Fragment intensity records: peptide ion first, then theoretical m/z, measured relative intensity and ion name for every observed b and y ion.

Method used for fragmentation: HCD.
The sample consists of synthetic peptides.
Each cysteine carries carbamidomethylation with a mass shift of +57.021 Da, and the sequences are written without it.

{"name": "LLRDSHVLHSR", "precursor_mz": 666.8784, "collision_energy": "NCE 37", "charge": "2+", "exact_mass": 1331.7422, "moz": [175.119, 262.151, 361.701, 383.277, 399.210, 418.230, 498.303, 512.294, 536.307, 553.794, 579.823, 611.362, 722.394, 748.421, 821.463, 835.453, 934.547, 950.480, 1158.638], "i": [100, 35, 10, 21, 18, 10, 35, 41, 14, 18, 9, 32, 18, 23, 39, 52, 49, 52, 13], "label": ["y1", "y2", "b6 2+", "b3", "y3", "y7 2+", "b4", "y4", "b9 2+", "y9 2+", "b10 2+", "y5", "b6", "y6", "b7", "y7", "b8", "y8", "b10"]}

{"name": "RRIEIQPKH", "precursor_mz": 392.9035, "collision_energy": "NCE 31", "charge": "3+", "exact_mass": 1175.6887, "moz": [156.077, 157.108, 278.172, 284.172, 334.714, 381.224, 398.743, 447.269, 511.317, 555.336, 668.420, 796.479], "i": [100, 2, 21, 2, 7, 7, 31, 7, 47, 3, 5, 11], "label": ["y1", "b2 2+", "b4 2+", "y2", "b5 2+", "y3", "b6 2+", "b7 2+", "b8 2+", "b4", "b5", "b6"]}

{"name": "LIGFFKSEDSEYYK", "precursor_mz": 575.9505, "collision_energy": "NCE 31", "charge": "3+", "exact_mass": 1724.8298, "moz": [147.113, 227.175, 284.197, 310.176, 473.239, 574.759, 602.282, 648.293, 689.314, 721.827, 750.338, 804.341, 806.880, 933.384, 1020.416, 1148.511, 1295.579], "i": [13, 16, 2, 16, 12, 18, 3, 24, 13, 7, 100, 8, 21, 11, 58, 17, 7], "label": ["y1", "b2", "b3", "y2", "y3", "y9 2+", "y4", "y10 2+", "y5", "y11 2+", "y12 2+", "y6", "y13 2+", "y7", "y8", "y9", "y10"]}

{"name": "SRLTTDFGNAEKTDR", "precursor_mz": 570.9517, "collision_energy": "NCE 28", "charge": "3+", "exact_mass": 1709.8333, "moz": [175.119, 360.188, 391.194, 417.209, 445.720, 519.254, 532.262, 648.331, 674.347, 719.368, 768.868, 821.415, 878.437, 890.433, 992.480], "i": [33, 22, 33, 22, 22, 78, 11, 33, 100, 22, 22, 11, 22, 11, 11], "label": ["y1", "y6 2+", "y3", "y7 2+", "y8 2+", "y9 2+", "b10 2+", "y5", "b6", "y6", "b14 2+", "b7", "b8", "y8", "b9"]}

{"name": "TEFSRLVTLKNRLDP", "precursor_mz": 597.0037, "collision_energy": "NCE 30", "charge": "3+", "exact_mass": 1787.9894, "moz": [116.071, 231.098, 367.695, 371.714, 417.229, 428.256, 467.753, 478.780, 614.326, 706.423, 723.415, 734.383, 742.421, 779.957, 833.452, 837.470, 844.478, 855.505, 934.499, 956.552], "i": [25, 80, 5, 12, 7, 7, 7, 11, 34, 14, 9, 11, 27, 100, 9, 41, 20, 9, 20, 14], "label": ["y1", "y2", "b6 2+", "y6 2+", "b7 2+", "y7 2+", "b8 2+", "y8 2+", "y5", "y12 2+", "b12 2+", "b6", "y6", "y13 2+", "b7", "b14 2+", "y14 2+", "y7", "b8", "y8"]}

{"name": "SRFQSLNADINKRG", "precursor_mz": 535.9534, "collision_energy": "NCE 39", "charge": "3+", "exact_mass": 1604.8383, "moz": [232.140, 237.643, 244.140, 260.137, 294.185, 303.653, 351.698, 360.235, 387.217, 391.209, 452.735, 474.278, 519.267, 587.362, 606.299, 702.389, 719.383, 773.426, 833.426, 887.469, 1019.490], "i": [9, 3, 14, 4, 11, 11, 8, 19, 11, 15, 5, 70, 38, 80, 100, 55, 31, 41, 27, 47, 19], "label": ["y2", "y4 2+", "b2", "b4 2+", "y5 2+", "b5 2+", "y6 2+", "y3", "y7 2+", "b3", "b8 2+", "y4", "b4", "y5", "b5", "y6", "b6", "y7", "b7", "y8", "b9"]}

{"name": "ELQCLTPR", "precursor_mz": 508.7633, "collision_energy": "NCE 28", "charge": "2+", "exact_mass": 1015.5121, "moz": [175.119, 243.134, 272.172, 323.671, 371.193, 373.219, 387.700, 444.242, 486.303, 531.223, 644.307, 646.334, 774.393, 887.477], "i": [7, 10, 70, 4, 5, 73, 19, 5, 40, 3, 1, 100, 54, 1], "label": ["y1", "b2", "y2", "y5 2+", "b3", "y3", "y6 2+", "y7 2+", "y4", "b4", "b5", "y5", "y6", "y7"]}

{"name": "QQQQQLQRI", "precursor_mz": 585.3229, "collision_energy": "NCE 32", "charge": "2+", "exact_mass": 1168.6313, "moz": [132.102, 257.124, 288.203, 385.183, 416.262, 457.264, 513.242, 519.776, 529.346, 657.404, 754.384, 785.463, 913.521, 1041.580], "i": [2, 39, 51, 21, 65, 2, 6, 69, 67, 66, 1, 73, 100, 8], "label": ["y1", "b2", "y2", "b3", "y3", "y7 2+", "b4", "b8 2+", "y4", "y5", "b6", "y6", "y7", "y8"]}

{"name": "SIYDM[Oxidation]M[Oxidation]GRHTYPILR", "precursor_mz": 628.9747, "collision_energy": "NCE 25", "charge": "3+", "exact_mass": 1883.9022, "moz": [175.119, 201.123, 364.187, 450.259, 498.340, 556.820, 612.760, 630.338, 661.403, 694.292, 703.855, 761.369, 762.451, 842.900, 855.903], "i": [9, 22, 2, 1, 10, 3, 4, 2, 7, 4, 11, 24, 5, 100, 2], "label": ["y1", "b2", "b3", "y7 2+", "y4", "y9 2+", "b10 2+", "y10 2+", "y5", "b11 2+", "y11 2+", "y12 2+", "y6", "y13 2+", "b14 2+"]}

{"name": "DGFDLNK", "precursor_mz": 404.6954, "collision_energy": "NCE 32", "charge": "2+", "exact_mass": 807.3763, "moz": [147.113, 173.056, 245.137, 261.156, 318.671, 320.124, 374.240, 435.151, 489.267, 636.335, 693.357], "i": [23, 23, 2, 66, 5, 14, 40, 5, 100, 20, 9], "label": ["y1", "b2", "y4 2+", "y2", "y5 2+", "b3", "y3", "b4", "y4", "y5", "y6"]}

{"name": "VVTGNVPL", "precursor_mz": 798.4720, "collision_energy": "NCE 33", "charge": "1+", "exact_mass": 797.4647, "moz": [199.144, 229.155, 300.192, 328.223, 357.213, 471.256, 570.325], "i": [19, 63, 10, 6, 5, 100, 57], "label": ["b2", "y2", "b3", "y3", "b4", "b5", "b6"]}

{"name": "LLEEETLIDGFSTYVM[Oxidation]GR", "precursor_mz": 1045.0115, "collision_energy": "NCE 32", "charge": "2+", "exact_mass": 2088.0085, "moz": [175.119, 227.175, 232.140, 356.218, 379.176, 478.244, 485.261, 614.303, 641.308, 715.351, 742.355, 828.435, 829.387, 941.519, 976.456, 1033.477, 1148.504, 1261.588, 1374.672, 1475.720], "i": [8, 42, 19, 22, 27, 18, 19, 14, 11, 36, 14, 23, 42, 5, 14, 64, 100, 59, 16, 12], "label": ["y1", "b2", "y2", "b3", "y3", "y4", "b4", "b5", "y5", "b6", "y6", "b7", "y7", "b8", "y8", "y9", "y10", "y11", "y12", "y13"]}

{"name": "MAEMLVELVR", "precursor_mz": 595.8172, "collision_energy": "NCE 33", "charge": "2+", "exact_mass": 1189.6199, "moz": [175.119, 203.085, 274.187, 308.195, 332.127, 364.737, 387.271, 463.168, 516.314, 576.252, 615.382, 728.466, 859.507, 988.550, 1059.587], "i": [20, 63, 8, 1, 81, 1, 20, 10, 51, 3, 100, 89, 76, 72, 40], "label": ["y1", "b2", "y2", "y5 2+", "b3", "y6 2+", "y3", "b4", "y4", "b5", "y5", "y6", "y7", "y8", "y9"]}